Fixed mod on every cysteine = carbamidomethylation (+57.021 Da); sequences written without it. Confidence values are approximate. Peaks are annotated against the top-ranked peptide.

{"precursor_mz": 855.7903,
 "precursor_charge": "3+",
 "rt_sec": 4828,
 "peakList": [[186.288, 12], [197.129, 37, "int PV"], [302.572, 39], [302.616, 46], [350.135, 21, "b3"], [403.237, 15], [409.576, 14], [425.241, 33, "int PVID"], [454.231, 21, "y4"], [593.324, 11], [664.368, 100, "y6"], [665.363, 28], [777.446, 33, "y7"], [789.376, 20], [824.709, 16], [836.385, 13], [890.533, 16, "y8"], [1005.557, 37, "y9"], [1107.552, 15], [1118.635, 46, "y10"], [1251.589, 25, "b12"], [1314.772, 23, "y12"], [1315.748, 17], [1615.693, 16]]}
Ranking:
  DAYLSGQKTDTAPVIDLLPLGYSK, fairly high
Modifications: none
Elemental formula: C116H185N27O38
Precursor error: +4.6 ppm
Cleavages seen: 8 of 23
Protein's organism: Aspergillus brasiliensis

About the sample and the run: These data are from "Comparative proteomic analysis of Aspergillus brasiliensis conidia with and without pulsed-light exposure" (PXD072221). This sample is of Aspergillus brasiliensis CBS 101740 origin. The sample: strain: CBS 101740; material: conidia; treatment: untreated control; dose: 0 J/cm2. Digested with trypsin. Measurements were performed with Q Exactive HF as the instrument.